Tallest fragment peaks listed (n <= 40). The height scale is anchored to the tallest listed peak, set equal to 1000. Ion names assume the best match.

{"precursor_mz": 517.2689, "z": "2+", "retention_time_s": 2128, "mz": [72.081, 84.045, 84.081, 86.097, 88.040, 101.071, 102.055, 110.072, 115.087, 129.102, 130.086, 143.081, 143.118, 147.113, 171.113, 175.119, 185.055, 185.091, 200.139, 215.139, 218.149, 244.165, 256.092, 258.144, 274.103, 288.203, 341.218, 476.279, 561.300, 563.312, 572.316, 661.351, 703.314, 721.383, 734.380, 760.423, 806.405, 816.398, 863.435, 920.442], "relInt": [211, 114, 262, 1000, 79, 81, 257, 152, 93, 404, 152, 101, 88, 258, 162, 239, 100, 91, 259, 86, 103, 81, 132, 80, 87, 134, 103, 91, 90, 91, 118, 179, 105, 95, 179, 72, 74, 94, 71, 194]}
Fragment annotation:
  175.119 y1
  476.279 y4
  563.312 y5
  734.380 y7
  920.442 y9
  171.113 b2
  143.118 a2
  84.045 imm. E-H2O
  86.097 imm. L/I
  102.055 imm. E
First choice: LGEGNSSITR (99%)
Molecular formula: C41H72N14O17 | Calculated mass: 1032.5200 Da | Error: +3.2 ppm | Intensity explained: 38% | Backbone bonds with an ion: 6 of 9 | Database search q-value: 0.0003 | Protein's organism: Mus musculus | Residues the ladder does not order: G4-N5, S7-T9

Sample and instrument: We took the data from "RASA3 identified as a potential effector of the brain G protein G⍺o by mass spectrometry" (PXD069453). The material is from Mus musculus. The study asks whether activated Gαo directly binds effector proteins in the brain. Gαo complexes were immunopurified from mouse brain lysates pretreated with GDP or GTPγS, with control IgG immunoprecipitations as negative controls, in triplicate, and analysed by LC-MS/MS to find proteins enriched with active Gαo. Sample details: material: whole brain lysate immunoprecipitate; treatment: control IgG IP; extract: gel plug in-gel tryptic digest. The protease used was trypsin. Which instrument? Q Exactive Plus.